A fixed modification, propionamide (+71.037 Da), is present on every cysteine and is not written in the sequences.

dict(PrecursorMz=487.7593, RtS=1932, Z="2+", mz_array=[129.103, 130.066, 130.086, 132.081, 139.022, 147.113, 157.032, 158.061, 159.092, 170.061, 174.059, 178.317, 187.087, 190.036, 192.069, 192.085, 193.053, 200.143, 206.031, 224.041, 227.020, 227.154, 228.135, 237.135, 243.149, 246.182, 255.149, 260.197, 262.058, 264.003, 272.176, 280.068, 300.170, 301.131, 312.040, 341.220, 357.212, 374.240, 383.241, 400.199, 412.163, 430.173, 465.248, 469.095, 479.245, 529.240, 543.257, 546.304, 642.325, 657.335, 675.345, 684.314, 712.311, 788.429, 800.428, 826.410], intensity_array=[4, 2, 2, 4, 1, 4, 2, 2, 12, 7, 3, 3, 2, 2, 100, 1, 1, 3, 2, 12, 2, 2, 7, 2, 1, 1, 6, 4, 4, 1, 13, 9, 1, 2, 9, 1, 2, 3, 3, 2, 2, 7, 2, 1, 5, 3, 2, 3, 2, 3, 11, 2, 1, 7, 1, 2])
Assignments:
y1-H2O: 129.103
y1-NH3: 130.086
y1: 147.113
Imm-W: 159.092
y2: 246.182
a2: 272.176
b2: 300.170
y3: 383.241
internal YHV: 400.199
internal EYH-H2O: 412.163
internal EYH: 430.173
precursor-NH3^2: 479.245
internal EYHV: 529.240
internal IEYH: 543.257
y4: 546.304
y5-H2O: 657.335
y5: 675.345
y6: 788.429
Match: WIEYHVK, 95%
Precursor mass error: +1.9 ppm
Intensity explained: 28%
Termini: one end was not made by the enzyme
Order not shown by the fragments: none

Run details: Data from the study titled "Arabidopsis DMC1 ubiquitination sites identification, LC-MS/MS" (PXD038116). The study asks how the meiotic recombinase DMC1 of Arabidopsis is ubiquitinated and degraded. Recombinant DMC1 expressed in and purified from E. coli was ubiquitinated in vitro and analysed by LC-MS/MS to map ubiquitinated lysines. Experimental condition: organism: Arabidopsis thaliana; material: recombinant DMC1 protein purified from Escherichia coli; treatment: in vitro ubiquitination assay. The proteins were cleaved with trypsin. The measurements were made on Orbitrap Fusion Lumos.